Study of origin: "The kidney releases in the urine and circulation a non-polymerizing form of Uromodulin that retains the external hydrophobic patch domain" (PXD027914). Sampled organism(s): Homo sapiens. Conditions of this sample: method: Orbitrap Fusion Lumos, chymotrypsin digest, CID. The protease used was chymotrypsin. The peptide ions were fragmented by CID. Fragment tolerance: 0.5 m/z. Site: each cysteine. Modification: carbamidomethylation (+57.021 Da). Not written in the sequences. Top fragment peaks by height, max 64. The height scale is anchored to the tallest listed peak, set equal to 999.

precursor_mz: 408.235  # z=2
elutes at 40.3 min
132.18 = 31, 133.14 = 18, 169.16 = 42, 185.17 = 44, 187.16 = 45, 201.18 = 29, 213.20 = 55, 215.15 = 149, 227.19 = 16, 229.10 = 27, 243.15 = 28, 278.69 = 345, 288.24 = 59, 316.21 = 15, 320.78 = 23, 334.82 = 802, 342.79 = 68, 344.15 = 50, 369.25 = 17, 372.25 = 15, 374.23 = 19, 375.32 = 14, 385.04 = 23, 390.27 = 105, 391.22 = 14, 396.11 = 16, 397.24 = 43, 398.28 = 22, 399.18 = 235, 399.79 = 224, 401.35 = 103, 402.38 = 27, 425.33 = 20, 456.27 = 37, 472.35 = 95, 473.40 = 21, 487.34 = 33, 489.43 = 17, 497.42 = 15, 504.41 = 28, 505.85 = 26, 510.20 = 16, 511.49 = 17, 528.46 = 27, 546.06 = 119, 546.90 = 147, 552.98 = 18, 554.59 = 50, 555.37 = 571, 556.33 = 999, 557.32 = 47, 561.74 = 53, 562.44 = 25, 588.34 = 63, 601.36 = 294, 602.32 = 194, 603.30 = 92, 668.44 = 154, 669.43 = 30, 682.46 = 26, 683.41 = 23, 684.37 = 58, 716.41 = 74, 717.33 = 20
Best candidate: VDEALRL
Match probability: 0.80
Competing matches: VDKVNQI [0.20]
More than one peptide fits the precursor and some of the fragments.
Observed mass: 814.455 Da
Peak annotations (best match): 132.18 [y1], 187.16 [a2], 215.15 [b2], 288.24 [y2], 344.15 [b3], 397.24 [b4-18], 399.18 [parent-18(2+)], 401.35 [y3], 402.38 [y3 13C], 472.35 [y4], 473.40 [y4 13C], 601.36 [y5], 684.37 [b6], 716.41 [y6], 717.33 [y6 13C]